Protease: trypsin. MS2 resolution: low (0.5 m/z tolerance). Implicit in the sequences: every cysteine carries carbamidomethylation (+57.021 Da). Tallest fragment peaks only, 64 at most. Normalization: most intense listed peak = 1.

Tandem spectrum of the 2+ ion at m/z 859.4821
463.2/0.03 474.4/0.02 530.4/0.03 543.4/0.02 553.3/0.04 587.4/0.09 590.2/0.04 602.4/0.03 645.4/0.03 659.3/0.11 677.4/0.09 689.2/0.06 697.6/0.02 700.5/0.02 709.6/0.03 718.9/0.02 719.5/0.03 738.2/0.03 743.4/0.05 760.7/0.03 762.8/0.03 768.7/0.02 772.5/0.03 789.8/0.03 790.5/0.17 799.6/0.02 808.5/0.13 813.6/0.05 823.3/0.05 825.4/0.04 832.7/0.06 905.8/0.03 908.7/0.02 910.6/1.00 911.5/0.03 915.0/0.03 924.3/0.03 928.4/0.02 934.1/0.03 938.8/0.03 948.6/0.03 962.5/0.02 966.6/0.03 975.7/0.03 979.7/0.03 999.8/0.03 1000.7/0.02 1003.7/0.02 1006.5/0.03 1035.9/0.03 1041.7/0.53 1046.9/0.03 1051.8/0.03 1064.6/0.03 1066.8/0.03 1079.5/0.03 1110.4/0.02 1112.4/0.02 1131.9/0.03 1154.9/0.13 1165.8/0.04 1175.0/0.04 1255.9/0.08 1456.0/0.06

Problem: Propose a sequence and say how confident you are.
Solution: YVAETLMPLILDLAR (confident, 99%)

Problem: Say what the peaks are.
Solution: 463.2 = b4, 474.4 = y4, 587.4 = y5, 659.3 = b6-18, 677.4 = b6, 700.5 = y6, 790.5 = b7-18, 808.5 = b7, 813.6 = y7, 910.6 = y8, 911.5 = y8 iso1, 1041.7 = y9, 1154.9 = y10, 1255.9 = y11, 1456.0 = y13

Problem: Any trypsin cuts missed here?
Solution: Missed sites: 0.

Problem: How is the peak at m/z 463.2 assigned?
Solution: m/z 463.2 represents b4, namely the first 4 residues (YVAE), charge 1+.

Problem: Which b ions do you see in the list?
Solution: b4, b6 and b7.